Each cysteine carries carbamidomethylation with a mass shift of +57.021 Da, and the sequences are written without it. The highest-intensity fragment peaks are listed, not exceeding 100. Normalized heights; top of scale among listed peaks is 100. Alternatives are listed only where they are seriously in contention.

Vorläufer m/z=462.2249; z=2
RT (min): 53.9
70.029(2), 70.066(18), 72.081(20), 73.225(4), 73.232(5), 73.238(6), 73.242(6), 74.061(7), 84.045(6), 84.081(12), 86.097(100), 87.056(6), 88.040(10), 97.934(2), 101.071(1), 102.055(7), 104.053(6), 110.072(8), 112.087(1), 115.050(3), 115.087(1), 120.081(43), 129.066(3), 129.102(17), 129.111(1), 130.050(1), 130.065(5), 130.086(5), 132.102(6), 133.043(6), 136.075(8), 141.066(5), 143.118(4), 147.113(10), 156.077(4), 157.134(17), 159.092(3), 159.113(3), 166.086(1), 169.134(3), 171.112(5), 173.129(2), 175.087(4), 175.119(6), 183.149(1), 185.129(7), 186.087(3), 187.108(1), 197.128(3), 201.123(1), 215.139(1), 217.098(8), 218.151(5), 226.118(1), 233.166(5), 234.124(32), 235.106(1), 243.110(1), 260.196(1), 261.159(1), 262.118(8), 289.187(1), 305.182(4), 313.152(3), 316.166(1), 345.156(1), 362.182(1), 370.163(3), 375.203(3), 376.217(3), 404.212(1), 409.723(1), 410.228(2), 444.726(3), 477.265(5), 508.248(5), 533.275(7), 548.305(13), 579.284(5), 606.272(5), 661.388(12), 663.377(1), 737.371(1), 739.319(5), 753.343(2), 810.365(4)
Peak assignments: y1 at 175.119, y4 at 508.248, y5 at 579.284, y6 at 739.319, y6(2+) at 370.163, b2 at 185.129, b3 at 345.156, a2 at 157.134, imm E-H2O at 84.045, imm L/I at 86.097, imm E at 102.055, imm R-NH3 at 112.087, imm F at 120.081, imm C(cam) at 133.043
Leading candidate: ALCAGFER
Probability: 85%
Modifications: only the fixed ones
Formula: C39H62N12O12S
Mass error: +2.3 ppm
Precursor neutral mass: 922.435 Da

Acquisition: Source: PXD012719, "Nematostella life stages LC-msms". Biological source: Nematostella vectensis. The protease used was trypsin. The fragmentation method was HCD, and the measurements were made on Q Exactive.